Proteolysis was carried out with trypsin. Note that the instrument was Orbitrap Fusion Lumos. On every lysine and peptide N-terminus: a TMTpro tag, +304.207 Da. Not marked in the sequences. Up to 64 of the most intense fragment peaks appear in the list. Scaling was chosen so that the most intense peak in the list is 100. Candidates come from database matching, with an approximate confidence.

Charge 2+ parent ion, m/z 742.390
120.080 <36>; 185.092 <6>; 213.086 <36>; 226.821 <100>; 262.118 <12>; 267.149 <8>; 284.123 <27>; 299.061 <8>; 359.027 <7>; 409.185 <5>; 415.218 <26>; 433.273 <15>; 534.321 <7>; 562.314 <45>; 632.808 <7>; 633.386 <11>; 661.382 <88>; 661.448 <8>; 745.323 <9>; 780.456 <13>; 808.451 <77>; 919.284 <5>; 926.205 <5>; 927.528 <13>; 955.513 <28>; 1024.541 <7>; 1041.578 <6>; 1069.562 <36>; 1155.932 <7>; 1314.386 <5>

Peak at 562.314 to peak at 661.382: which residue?
Measured gap 99.068 versus residue mass 99.068: a match to valine (V).

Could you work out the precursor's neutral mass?
1482.765 Da = 2 × (m/z − 1.00728).

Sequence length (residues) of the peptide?
Peptide length = 10 residues.

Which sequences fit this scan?
QEVFFNPDAL, confident

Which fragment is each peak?
b3 (661.382), b4 (808.451), b2 (562.314), b6 (1069.562), F immonium (120.080), int(PD) (213.086), b5 (955.513), int(PDA) (284.123), y4 (415.218), b1 (433.273), a4 (780.456), a5 (927.528), int(FN) (262.118), a3 (633.386), a2 (534.321), int(PD-CO) (185.092), int(FFN) (409.185)

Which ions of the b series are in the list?
b1, b2, b3, b4, b5 and b6.

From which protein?
Uncharacterized protein (Bd3355, Q6MI24), residues 478 to 487.